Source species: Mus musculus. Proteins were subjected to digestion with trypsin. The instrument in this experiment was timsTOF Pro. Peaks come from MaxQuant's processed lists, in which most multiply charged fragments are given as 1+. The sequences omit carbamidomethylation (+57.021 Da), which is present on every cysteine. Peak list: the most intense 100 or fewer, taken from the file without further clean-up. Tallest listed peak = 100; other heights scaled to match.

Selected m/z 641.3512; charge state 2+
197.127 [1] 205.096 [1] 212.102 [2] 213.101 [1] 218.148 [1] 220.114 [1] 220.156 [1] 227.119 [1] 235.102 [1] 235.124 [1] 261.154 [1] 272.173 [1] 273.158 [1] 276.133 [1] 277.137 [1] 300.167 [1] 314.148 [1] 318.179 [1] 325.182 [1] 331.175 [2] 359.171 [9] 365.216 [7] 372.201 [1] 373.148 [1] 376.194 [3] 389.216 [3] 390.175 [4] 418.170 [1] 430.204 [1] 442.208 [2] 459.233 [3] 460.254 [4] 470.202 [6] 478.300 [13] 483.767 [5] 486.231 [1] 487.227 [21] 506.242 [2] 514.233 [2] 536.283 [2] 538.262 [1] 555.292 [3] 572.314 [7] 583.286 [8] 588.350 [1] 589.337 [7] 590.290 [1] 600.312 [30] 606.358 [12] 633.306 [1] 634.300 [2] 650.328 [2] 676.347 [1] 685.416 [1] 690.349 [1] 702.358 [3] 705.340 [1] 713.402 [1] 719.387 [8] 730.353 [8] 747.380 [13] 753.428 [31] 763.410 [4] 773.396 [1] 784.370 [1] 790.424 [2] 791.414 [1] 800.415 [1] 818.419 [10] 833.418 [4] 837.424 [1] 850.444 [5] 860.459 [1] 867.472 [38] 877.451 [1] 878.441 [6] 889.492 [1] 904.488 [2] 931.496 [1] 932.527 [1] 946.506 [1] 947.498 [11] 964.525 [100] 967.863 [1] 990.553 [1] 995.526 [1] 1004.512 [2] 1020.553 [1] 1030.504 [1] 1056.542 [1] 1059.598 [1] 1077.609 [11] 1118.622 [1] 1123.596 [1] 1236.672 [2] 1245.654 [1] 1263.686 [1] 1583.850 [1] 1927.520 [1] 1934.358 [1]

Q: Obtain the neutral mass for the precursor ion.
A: The expression (m/z − 1.00728) × 2 evaluates to 1280.688 Da.

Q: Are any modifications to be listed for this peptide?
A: No, none to report.

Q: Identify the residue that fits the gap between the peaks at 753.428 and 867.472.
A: Taking the difference yields 114.044, in agreement with asparagine (N), residue mass 114.043.

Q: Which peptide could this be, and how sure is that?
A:
* GFLPNFQLFAK (prob. 99%)

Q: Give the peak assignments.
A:
| m/z | ion |
|---|---|
| 218.148 | y2 |
| 365.216 | y3 |
| 478.300 | y4 |
| 606.358 | y5 |
| 753.428 | y6 |
| 867.472 | y7 |
| 964.525 | y8 |
| 1077.609 | y9 |
| 205.096 | b2 |
| 318.179 | b3 |
| 676.347 | b6 |
| 589.337 | y5-NH3 |
| 850.444 | y7-NH3 |
| 947.498 | y8-NH3 |
| 300.167 | b3-H2O |
| 212.102 | int(PN) |
| 276.133 | int(FQ) |
| 359.171 | int(PNF) |
| 389.216 | int(FQL) |
| 390.175 | int(NFQ) |
| 460.254 | int(QLFA) |
| 487.227 | int(PNFQ) |
| 536.283 | int(FQLF) |
| 600.312 | int(PNFQL) |
| 747.380 | int(PNFQLF) |

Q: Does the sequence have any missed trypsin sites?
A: Missed cleavages: none.

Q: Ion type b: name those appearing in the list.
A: b2, b3 and b6.

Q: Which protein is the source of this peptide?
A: Epididymal secretory glutathione peroxidase (Gpx5, P21765), residues 127 to 137.

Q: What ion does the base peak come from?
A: m/z 964.525: y8, the last 8 residues (PNFQLFAK), charge 1+.